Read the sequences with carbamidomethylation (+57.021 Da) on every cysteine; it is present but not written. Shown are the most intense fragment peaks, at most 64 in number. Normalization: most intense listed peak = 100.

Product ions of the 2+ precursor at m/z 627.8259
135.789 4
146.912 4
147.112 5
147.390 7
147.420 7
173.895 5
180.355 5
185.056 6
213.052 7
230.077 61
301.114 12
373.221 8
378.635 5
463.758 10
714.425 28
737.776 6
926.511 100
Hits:
1. DNVPDLRPSNK, fairly confident, 90%
PTMs: none
Elemental formula: C52H87N17O19
Calculated monoisotopic mass: 1253.6364 Da
Precursor error: +0.7 ppm
Explained intensity: 75%
Bond coverage: 4 of 10
Protein match: Uncharacterized protein LOC113495061 isoform X1 (LOC113495061, A0A7E5VME9)
Species: Trichoplusia ni
Neutral mass: 1253.637 Da
Order not fixed by the main ion series: D1-N2, P4-D5, L6-N10
Fragment matches:
y1	147.11
b2-NH3	213.05
b2	230.08
y8++	463.76
y6	714.43
y8	926.51

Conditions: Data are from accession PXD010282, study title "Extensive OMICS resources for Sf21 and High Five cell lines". Species in the dataset: Spodoptera frugiperda and Trichoplusia ni. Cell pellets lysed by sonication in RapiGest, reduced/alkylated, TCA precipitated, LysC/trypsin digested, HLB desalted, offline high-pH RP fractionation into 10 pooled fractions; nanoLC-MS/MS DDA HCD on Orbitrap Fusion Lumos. Digestion was done with trypsin. Multiply charged fragments may be listed at their singly charged m/z, since the data were charge-deconvoluted.